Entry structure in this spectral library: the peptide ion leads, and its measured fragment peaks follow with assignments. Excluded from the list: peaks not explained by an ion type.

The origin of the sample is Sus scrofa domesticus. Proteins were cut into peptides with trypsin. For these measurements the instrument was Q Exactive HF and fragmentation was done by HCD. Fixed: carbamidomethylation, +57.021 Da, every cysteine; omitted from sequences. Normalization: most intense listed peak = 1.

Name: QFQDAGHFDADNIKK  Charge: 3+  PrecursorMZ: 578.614
120.081/0.54 [immonium F]
129.102/1.00 [y1-H2O+]
130.086/0.19 [y1-NH3+]
147.113/0.26 [y1+]
248.140/0.18 [a2+]
259.107/0.25 [b2-NH3+]
275.208/0.31 [y2+]
383.668/0.19 [b7-H2O++]
387.166/0.16 [b3-NH3+]
501.203/0.16 [b4-H2O+]
514.715/0.16 [b9-H2O++]
572.944/0.24 [prec-NH3+++]
607.745/0.20 [b11-H2O++]
608.321/0.19 [y11++]
629.266/0.24 [b6-H2O+]
664.767/0.24 [b12-H2O++]
665.269/0.25 [b12-NH3++]
665.835/0.22 [y12++]
688.403/0.22 [y6+]
721.339/0.34 [y13-NH3++]
803.425/0.27 [y7+]
950.496/0.35 [y8+]
P(correct): 0.99

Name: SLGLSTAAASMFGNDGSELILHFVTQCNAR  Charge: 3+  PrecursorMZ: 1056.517
258.145/0.77 [b3+]
343.236/0.21 [a4+]
371.229/0.13 [b4+]
520.232/0.15 [y4+]
612.337/0.13 [b7-H2O+]
648.282/0.14 [y5+]
683.374/0.13 [b8-H2O+]
749.337/0.57 [y6+]
848.404/0.53 [y7+]
872.943/0.25 [y15++]
995.472/0.90 [y8+]
1015.991/0.30 [y18++]
1089.526/0.42 [y19++]
1132.532/1.00 [y9+]
1155.042/0.18 [y20++]
1155.547/0.32 [y20++ 13C]
1190.043/0.14 [y21-NH3++]
1198.562/0.43 [y21++]
1234.080/0.36 [y22++]
1245.617/0.97 [y10+]
1269.609/0.40 [y23++]
1305.119/0.13 [y24++]
1305.622/0.29 [y24++ 13C]
1358.703/0.31 [y11+]
1399.155/0.17 [y26++]
1399.660/0.35 [y26++ 13C]
1471.783/0.20 [y12+]
P(correct): 0.99

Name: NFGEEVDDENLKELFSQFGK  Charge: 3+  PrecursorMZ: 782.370
187.072/0.18 [internal-GE]
204.135/0.22 [y2+]
205.098/0.05 [internal-FG]
217.098/0.23 [internal-FS-H2O]
234.124/1.00 [a2+]
235.107/0.06 [internal-FS]
245.094/0.12 [b2-NH3+]
259.091/0.05 [internal-EE]
262.119/0.30 [b2+]
302.114/0.05 [b3-NH3+]
316.114/0.16 [internal-GEE]
319.141/0.11 [b3+]
351.203/0.32 [y3+]
462.237/0.07 [y4-NH3+]
474.146/0.05 [internal-DDEN]
479.262/0.07 [y4+]
566.294/0.28 [y5+]
713.363/0.23 [y6+]
720.382/0.06 [y12++]
777.894/0.07 [y13++]
778.397/0.08 [y13++ 13C]
826.449/0.20 [y7+]
835.407/0.15 [y14++]
884.942/0.14 [y15++]
940.459/0.07 [y16-H2O++]
949.462/0.07 [y16++]
949.963/0.11 [y16++ 13C]
955.490/0.29 [y8+]
1013.990/0.05 [y17++]
1033.988/0.08 [y18-NH3++]
1042.498/0.25 [y18++]
1083.585/0.24 [y9+]
1196.670/0.09 [y10+]
1310.714/0.08 [y11+]
1669.816/0.07 [y14+]
1670.819/0.08 [y14+ 13C]
P(correct): 0.99

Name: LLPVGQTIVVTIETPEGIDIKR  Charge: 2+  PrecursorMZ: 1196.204
169.134/0.18 [internal-PV-CO]
175.119/0.19 [y1+]
197.129/0.19 [internal-PV]
227.176/0.10 [b2+]
254.150/0.12 [internal-PVG]
382.209/0.55 [internal-PVGQ]
416.299/0.34 [y3+]
483.257/0.17 [internal-PVGQT]
596.342/0.27 [internal-PVGQTI]
608.380/0.10 [b6+]
691.416/0.10 [b7-H2O+]
701.432/0.18 [y6+]
709.425/0.16 [b7+]
804.499/0.09 [b8-H2O+]
822.505/0.12 [b8+]
921.576/0.11 [b9+]
927.526/0.50 [y8+]
1028.574/0.43 [y9+]
1074.113/0.09 [y20-H2O++]
1083.115/0.39 [y20++]
1157.619/0.51 [y10+]
1270.699/0.38 [y11+]
1371.750/1.00 [y12+]
1470.819/0.85 [y13+]
1569.887/0.88 [y14+]
1682.976/0.34 [y15+]
1784.020/0.27 [y16+]
1969.108/0.19 [y18+]
P(correct): 0.99

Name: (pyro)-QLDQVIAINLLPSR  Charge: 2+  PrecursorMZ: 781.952
175.119/0.15 [y1+]
197.129/0.06 [a2+]
216.098/0.08 [internal-DQ-CO]
225.124/0.06 [b2+]
228.134/0.10 [internal-QV]
244.093/0.69 [internal-DQ]
299.172/0.10 [internal-AIN]
340.152/0.11 [b3+]
342.179/0.12 [y3-NH3+]
357.178/0.39 [internal-LDQ]
359.204/1.00 [y3+]
412.256/0.13 [internal-QVIA]
440.216/0.18 [a4+]
468.210/0.99 [b4+]
472.289/0.32 [y4+]
539.283/0.26 [a5+]
567.278/0.68 [b5+]
680.363/0.16 [b6+]
699.414/0.39 [y6+]
751.406/0.16 [b7+]
812.503/0.32 [y7+]
883.538/0.96 [y8+]
996.623/0.96 [y9+]
1091.613/0.10 [b10+]
1095.694/0.43 [y10+]
P(correct): 0.99